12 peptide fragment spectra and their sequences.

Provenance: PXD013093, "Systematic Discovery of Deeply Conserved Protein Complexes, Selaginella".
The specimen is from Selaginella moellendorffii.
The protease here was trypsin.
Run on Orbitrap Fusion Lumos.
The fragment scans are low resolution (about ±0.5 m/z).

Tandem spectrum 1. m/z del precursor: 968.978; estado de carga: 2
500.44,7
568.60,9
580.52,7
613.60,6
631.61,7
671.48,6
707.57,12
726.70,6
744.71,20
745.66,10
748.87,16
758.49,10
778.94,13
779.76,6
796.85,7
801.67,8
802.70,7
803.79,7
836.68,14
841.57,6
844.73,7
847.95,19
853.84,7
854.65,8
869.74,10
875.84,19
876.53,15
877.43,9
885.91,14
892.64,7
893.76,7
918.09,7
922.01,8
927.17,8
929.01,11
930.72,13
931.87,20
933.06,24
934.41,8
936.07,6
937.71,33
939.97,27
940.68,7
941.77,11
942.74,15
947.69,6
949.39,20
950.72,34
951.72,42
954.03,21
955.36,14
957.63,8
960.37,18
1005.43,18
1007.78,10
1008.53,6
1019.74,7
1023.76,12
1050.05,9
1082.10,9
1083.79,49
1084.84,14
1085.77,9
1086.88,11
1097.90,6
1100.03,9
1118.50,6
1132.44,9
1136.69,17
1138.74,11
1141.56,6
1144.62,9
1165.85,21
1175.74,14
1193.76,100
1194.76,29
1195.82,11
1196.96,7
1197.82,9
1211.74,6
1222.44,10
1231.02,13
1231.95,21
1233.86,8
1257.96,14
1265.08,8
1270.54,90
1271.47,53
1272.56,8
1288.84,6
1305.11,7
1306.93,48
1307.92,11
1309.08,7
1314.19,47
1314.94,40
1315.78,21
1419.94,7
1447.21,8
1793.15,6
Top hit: GLFSLILGEDNATDDTQK (99%)
Cleavages seen: 8 of 17
Protein match: ER membrane protein complex subunit 3 (SELMODRAFT_179181, D8SEY5)
Taxon: Selaginella moellendorffii
Peak assignments: 500.44 -> b5-H2O, 613.60 -> b6-H2O, 631.61 -> b6, 707.57 -> y6, 726.70 -> b7-H2O, 744.71 -> b7, 745.66 -> b7 isotope, 801.67 -> b8, 892.64 -> y8, 930.72 -> b9, 940.68 -> y17^2, 960.37 -> prec-H2O^2, 1007.78 -> y9, 1136.69 -> y10, 1175.74 -> y11-H2O, 1193.76 -> y11, 1194.76 -> y11 isotope, 1231.02 -> b12, 1288.84 -> y12-H2O, 1306.93 -> y12, 1307.92 -> y12 isotope, 1314.94 -> b13-NH3, 1315.78 -> b13-NH3 isotope, 1419.94 -> y13

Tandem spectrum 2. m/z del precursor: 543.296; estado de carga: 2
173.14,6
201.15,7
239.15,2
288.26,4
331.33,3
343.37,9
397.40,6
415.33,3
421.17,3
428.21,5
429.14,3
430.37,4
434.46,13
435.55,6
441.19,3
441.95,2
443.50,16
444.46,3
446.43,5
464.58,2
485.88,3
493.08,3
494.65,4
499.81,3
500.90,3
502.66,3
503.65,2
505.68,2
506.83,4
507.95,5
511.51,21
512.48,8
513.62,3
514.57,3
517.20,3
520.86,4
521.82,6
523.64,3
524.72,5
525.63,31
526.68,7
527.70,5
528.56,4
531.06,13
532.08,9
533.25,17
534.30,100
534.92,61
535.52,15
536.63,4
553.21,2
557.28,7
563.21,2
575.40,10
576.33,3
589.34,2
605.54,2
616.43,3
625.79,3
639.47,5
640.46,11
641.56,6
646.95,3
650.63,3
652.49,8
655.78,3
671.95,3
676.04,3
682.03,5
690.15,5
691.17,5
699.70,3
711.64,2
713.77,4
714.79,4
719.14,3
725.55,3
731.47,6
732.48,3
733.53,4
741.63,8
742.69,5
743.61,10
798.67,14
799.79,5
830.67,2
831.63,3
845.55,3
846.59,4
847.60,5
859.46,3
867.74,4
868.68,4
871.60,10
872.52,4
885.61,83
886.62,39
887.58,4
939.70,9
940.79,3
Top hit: SLSGTEPAPVK (99%)
Cleavages seen: 7 of 10
Peak assignments: 288.26 -> b3, 343.37 -> y3, 434.46 -> y9-H2O^2, 443.50 -> y9^2, 446.43 -> b5, 511.51 -> y5, 512.48 -> y5 isotope, 534.30 -> prec-H2O^2, 575.40 -> b6, 576.33 -> b6 isotope, 640.46 -> y6, 641.56 -> y6 isotope, 725.55 -> b8-H2O, 741.63 -> y7, 743.61 -> b8, 798.67 -> y8, 799.79 -> y8 isotope, 885.61 -> y9, 886.62 -> y9 isotope, 939.70 -> b10, 940.79 -> b10 isotope

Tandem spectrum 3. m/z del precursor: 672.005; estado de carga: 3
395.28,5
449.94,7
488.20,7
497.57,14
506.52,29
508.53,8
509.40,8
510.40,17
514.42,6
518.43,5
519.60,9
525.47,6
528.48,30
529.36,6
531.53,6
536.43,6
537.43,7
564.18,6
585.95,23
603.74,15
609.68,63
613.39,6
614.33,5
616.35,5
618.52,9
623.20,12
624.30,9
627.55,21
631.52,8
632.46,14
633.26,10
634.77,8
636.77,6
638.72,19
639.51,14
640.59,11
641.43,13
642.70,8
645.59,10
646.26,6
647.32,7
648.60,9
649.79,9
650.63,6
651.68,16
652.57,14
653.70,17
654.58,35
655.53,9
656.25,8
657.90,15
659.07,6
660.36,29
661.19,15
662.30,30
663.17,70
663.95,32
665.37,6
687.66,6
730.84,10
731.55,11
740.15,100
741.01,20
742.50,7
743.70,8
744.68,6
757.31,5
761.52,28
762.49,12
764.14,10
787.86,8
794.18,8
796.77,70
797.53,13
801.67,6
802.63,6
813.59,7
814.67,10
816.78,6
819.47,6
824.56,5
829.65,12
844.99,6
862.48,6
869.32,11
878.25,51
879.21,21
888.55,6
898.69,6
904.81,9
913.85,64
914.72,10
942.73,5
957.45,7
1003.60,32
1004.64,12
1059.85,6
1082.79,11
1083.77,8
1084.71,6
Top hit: TSAYISQHDLHSGELTVR (99%)
Cleavages seen: 10 of 17
Peak assignments: 506.52 -> y9^2, 609.68 -> y16^3, 623.20 -> b6, 627.55 -> b11^2, 632.46 -> y11^2, 740.15 -> y13^2, 761.52 -> y7, 762.49 -> y7 isotope, 764.14 -> b14^2, 796.77 -> y14^2, 878.25 -> y15^2, 888.55 -> b8, 913.85 -> y16^2, 1003.60 -> b9, 1004.64 -> b9 isotope

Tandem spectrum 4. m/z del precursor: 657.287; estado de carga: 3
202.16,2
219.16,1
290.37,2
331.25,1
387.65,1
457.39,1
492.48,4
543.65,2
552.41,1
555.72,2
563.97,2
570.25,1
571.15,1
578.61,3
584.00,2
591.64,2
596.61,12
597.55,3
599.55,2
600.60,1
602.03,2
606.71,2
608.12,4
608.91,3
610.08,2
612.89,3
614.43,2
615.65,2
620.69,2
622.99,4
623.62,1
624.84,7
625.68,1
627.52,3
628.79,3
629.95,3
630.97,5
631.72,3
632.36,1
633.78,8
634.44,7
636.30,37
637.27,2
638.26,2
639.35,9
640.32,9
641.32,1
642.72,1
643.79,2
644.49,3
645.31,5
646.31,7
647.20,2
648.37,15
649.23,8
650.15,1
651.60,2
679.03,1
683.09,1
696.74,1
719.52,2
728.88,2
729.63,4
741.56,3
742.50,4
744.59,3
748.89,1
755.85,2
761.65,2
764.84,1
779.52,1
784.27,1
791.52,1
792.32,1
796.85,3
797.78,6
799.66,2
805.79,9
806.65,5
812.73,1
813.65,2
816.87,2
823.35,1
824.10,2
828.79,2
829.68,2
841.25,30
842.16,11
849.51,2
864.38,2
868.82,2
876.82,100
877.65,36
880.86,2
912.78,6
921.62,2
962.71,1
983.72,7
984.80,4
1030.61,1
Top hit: AM(ox)AAQNEFEAQDDKEEK (90%)
Cleavages seen: 6 of 16
Peak assignments: 633.78 -> y16^3, 648.37 -> y5, 741.56 -> y12^2, 805.79 -> y13^2, 841.25 -> y14^2, 876.82 -> y15^2

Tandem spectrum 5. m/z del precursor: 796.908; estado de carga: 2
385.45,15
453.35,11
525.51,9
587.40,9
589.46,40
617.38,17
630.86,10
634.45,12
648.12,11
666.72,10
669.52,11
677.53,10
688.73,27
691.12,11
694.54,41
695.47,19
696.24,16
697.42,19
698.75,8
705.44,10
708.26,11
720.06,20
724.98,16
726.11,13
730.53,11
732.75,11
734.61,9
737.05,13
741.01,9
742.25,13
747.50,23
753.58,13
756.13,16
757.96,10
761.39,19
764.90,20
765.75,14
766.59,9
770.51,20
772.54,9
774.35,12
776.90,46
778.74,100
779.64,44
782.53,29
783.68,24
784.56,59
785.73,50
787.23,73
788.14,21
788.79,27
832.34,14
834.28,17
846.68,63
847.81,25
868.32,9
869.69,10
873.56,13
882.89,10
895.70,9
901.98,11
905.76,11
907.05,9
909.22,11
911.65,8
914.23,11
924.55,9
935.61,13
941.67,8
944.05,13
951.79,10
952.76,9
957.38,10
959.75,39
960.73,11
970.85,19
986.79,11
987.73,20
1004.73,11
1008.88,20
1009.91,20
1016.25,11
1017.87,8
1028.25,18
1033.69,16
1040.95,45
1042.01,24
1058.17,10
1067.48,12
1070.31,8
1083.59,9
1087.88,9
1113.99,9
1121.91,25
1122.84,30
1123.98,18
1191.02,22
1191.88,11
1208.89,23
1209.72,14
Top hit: AFSDNVLGTVGM(ox)PLR (99%)
Cleavages seen: 5 of 14
Protein match: AMP-dependent synthetase/ligase domain-containing protein (SELMODRAFT_95195, D8RIP9)
Taxon: Selaginella moellendorffii
Peak assignments: 385.45 -> y3, 589.46 -> y5, 617.38 -> b6-NH3, 634.45 -> b6, 730.53 -> b7-NH3, 747.50 -> b7, 846.68 -> y8, 847.81 -> y8 isotope, 905.76 -> b9, 959.75 -> y9, 960.73 -> y9 isotope, 1004.73 -> b10, 1208.89 -> b12, 1209.72 -> b12 isotope

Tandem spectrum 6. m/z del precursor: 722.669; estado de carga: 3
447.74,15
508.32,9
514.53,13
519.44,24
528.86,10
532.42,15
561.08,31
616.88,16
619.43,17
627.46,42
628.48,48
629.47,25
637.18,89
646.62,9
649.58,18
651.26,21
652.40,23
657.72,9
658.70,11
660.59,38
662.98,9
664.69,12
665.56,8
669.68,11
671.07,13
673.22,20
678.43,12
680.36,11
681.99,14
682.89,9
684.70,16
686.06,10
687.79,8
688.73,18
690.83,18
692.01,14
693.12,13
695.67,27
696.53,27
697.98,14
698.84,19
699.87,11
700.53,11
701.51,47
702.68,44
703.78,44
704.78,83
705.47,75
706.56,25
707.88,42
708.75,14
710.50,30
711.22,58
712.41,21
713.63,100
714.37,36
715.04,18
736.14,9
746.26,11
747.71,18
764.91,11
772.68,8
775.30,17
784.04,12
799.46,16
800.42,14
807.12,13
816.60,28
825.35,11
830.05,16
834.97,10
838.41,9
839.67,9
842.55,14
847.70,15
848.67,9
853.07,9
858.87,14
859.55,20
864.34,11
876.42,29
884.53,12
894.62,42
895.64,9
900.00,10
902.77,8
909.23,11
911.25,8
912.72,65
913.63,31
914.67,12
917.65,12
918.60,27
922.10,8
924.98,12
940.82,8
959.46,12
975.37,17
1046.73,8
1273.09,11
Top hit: EHGENEPTPEQAQTVSVDAK (99%)
Cleavages seen: 10 of 19
Protein match: GTP cyclohydrolase II domain-containing protein (SELMODRAFT_163744, D8QQ79)
Taxon: Selaginella moellendorffii
Peak assignments: 519.44 -> y5, 561.08 -> b10^2, 637.18 -> y12^2, 660.59 -> b12^2, 687.79 -> y13^2, 736.14 -> y14^2, 847.70 -> y8, 848.67 -> y8 isotope, 894.62 -> b8, 895.64 -> b8 isotope, 917.65 -> b17^2, 918.60 -> y9, 922.10 -> y17^2, 975.37 -> b18^2, 1046.73 -> y10

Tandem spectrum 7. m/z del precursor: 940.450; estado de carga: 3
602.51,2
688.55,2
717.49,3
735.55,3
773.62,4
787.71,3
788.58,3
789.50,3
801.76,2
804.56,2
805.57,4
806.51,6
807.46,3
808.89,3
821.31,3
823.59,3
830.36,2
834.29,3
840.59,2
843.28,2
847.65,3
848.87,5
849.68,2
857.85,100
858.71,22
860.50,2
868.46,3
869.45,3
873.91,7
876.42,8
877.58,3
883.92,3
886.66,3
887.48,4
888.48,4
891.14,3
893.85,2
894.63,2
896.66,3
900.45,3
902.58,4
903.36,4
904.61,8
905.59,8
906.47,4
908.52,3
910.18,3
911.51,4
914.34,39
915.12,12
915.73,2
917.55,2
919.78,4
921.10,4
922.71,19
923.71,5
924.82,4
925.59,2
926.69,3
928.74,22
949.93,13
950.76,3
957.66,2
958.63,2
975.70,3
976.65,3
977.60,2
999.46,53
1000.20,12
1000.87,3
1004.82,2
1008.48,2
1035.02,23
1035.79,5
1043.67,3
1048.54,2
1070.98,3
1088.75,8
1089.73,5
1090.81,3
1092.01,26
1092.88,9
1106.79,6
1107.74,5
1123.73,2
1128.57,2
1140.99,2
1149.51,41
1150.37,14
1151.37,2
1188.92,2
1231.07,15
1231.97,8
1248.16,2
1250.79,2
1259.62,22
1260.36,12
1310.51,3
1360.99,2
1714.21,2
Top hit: GGSTGYDNAVALPAGGAGDEEELGKENLK (99%)
Cleavages seen: 10 of 28
Peak assignments: 773.62 -> y15^2, 808.89 -> y16^2, 857.85 -> y17^2, 914.34 -> y18^2, 949.93 -> y19^2, 999.46 -> y20^2, 1035.02 -> y21^2, 1092.01 -> y22^2, 1149.51 -> y23^2, 1231.07 -> y24^2

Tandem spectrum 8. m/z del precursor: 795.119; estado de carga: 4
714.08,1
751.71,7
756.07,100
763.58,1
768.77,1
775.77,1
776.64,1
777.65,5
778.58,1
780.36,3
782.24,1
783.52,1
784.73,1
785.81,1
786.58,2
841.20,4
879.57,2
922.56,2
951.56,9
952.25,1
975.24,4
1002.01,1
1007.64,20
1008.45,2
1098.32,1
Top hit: ASPASEDIHDNVEEEQSKVEVQHEVSER (90%)
Cleavages seen: 2 of 27
Peak assignments: 756.07 -> y6, 951.56 -> y24^3

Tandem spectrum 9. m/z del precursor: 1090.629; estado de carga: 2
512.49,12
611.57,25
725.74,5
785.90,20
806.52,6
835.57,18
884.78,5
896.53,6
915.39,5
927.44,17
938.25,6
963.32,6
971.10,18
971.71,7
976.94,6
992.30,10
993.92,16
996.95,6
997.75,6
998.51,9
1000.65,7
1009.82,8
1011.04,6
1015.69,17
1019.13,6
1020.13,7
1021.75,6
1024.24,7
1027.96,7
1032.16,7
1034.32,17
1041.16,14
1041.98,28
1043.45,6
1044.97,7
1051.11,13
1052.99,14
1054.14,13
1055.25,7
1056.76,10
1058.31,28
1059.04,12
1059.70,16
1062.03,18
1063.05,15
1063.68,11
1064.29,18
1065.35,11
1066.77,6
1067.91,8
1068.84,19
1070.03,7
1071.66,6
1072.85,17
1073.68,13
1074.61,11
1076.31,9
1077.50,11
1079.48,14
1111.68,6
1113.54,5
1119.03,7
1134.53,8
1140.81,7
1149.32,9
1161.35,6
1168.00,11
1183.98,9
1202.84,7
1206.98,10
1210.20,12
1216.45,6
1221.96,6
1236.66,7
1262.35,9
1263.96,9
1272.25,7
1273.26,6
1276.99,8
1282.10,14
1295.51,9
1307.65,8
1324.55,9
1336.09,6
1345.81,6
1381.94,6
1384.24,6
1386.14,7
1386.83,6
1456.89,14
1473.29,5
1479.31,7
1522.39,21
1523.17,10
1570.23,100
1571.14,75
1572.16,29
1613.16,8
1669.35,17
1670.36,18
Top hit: EVVAIVPSPSILSGLSLEEIK (85%); none of these (15%)
Cleavages seen: 6 of 20
Peak assignments: 512.49 -> b5, 611.57 -> b6, 785.90 -> y15^2, 927.44 -> y18^2, 976.94 -> y19^2, 1183.98 -> y11-H2O, 1386.14 -> y13, 1473.29 -> y14, 1570.23 -> y15, 1571.14 -> y15 isotope, 1669.35 -> y16, 1670.36 -> y16 isotope

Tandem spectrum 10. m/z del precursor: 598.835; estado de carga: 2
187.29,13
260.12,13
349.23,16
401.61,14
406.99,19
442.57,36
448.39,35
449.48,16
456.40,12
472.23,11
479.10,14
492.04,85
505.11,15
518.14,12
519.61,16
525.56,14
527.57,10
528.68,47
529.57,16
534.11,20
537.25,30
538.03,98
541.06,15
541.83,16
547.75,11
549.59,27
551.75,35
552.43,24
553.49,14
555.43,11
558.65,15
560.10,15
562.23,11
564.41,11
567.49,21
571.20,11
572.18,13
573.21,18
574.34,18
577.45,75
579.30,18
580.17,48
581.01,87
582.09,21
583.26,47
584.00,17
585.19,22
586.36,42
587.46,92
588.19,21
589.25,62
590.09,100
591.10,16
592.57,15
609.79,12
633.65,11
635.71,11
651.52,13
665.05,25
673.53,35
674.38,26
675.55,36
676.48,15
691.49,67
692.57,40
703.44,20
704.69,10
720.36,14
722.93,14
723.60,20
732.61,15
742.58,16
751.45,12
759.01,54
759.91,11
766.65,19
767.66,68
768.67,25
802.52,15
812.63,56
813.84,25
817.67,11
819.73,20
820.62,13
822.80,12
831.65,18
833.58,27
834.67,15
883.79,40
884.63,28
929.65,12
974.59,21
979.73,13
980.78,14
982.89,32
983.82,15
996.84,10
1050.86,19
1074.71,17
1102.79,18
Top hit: TLVAHETNLAK (95%)
Cleavages seen: 7 of 10
Peak assignments: 187.29 -> a2, 442.57 -> y8^2, 492.04 -> y9^2, 590.09 -> prec-H2O^2, 633.65 -> b6-H2O, 651.52 -> b6, 675.55 -> y6, 676.48 -> y6 isotope, 812.63 -> y7, 883.79 -> y8, 884.63 -> y8 isotope, 979.73 -> b9, 982.89 -> y9, 983.82 -> y9 isotope, 1050.86 -> b10

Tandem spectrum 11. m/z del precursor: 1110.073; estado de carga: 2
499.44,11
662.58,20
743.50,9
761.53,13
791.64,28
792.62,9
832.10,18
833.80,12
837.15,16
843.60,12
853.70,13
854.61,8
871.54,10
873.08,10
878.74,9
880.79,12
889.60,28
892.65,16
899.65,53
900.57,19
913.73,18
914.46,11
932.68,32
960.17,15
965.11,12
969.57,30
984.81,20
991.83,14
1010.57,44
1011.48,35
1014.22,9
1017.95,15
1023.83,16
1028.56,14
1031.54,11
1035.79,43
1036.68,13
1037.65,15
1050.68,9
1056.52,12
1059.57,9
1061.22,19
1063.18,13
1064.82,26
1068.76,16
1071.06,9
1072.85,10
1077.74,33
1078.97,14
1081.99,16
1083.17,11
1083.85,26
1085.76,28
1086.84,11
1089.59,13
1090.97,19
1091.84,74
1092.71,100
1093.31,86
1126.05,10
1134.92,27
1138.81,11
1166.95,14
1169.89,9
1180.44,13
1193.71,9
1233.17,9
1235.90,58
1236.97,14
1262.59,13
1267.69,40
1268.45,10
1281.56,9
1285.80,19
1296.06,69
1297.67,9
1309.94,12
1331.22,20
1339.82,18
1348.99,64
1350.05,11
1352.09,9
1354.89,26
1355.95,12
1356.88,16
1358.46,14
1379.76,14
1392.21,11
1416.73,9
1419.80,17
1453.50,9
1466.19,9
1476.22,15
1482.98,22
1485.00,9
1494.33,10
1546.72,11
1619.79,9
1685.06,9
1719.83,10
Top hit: NGLLTSDAVLTVDSETESIVR (90%)
Cleavages seen: 6 of 20
Protein match: Peroxidase (SELMODRAFT_272010, D8SYY2)
Taxon: Selaginella moellendorffii
Peak assignments: 499.44 -> b5, 833.80 -> y7, 853.70 -> b9-H2O, 984.81 -> b10, 1035.79 -> y9, 1036.68 -> y9 isotope, 1068.76 -> b11-NH3, 1085.76 -> b11, 1086.84 -> b11 isotope, 1134.92 -> y10, 1166.95 -> b12-H2O, 1235.90 -> y11, 1236.97 -> y11 isotope, 1348.99 -> y12, 1350.05 -> y12 isotope

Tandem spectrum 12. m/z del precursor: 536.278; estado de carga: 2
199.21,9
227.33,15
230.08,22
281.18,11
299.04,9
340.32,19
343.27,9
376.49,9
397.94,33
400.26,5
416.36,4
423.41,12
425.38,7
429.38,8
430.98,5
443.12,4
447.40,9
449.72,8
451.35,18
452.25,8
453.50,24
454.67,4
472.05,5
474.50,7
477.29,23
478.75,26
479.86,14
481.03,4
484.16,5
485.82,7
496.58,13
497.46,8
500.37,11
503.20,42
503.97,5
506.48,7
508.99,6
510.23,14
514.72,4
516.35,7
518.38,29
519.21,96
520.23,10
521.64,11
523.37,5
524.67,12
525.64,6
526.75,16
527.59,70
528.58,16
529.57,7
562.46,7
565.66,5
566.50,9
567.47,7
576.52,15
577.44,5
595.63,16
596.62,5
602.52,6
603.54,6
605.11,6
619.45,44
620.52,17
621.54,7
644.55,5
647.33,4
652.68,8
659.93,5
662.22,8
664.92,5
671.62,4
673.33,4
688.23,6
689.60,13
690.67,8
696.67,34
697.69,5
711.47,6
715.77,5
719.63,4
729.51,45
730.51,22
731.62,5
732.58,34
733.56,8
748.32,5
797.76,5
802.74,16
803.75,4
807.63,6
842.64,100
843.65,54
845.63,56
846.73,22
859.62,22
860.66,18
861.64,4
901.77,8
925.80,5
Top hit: TQLYDYLR (90%)
Cleavages seen: 4 of 7
Peak assignments: 230.08 -> b2, 343.27 -> b3, 451.35 -> y3, 506.48 -> b4, 527.59 -> prec-H2O^2, 566.50 -> y4, 711.47 -> y5-H2O, 729.51 -> y5, 730.51 -> y5 isotope, 842.64 -> y6, 843.65 -> y6 isotope